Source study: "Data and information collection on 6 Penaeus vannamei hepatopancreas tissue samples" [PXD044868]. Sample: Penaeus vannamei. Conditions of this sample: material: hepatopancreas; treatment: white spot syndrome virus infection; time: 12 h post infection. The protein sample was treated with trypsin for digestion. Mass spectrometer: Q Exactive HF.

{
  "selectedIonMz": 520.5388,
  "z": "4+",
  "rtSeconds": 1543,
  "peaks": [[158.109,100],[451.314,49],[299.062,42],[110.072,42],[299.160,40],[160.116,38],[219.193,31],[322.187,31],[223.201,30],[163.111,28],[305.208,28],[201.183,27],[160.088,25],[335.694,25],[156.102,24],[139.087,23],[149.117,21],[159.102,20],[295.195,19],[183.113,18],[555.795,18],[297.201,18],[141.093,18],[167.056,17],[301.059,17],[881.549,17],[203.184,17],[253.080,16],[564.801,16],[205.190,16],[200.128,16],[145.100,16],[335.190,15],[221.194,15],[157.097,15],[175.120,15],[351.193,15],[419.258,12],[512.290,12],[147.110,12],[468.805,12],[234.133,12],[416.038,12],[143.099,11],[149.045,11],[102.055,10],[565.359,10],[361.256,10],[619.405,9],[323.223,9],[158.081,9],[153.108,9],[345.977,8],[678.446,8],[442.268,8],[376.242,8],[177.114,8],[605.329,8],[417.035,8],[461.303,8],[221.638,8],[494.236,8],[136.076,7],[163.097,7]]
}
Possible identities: {"[+304.2054]-NIIHGSDSVESANK[+304.2054]": "strong"}
Mods: an iTRAQ 8-plex tag on the N-terminus and an iTRAQ 8-plex tag on K14 | Precursor error: +2.1 ppm | Bonds covered: 4 of 13 | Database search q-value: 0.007 | Measured neutral mass: 2078.126 Da | Residues the ladder does not order: I2-S8, V9-A12
Peaks accounted for:
451.31,y1
565.36,y2
419.26,b1
564.80,b8(2+)
555.80,b8-H2O(2+)
605.33,b9-H2O(2+)
102.06,imm. E
110.07,imm. H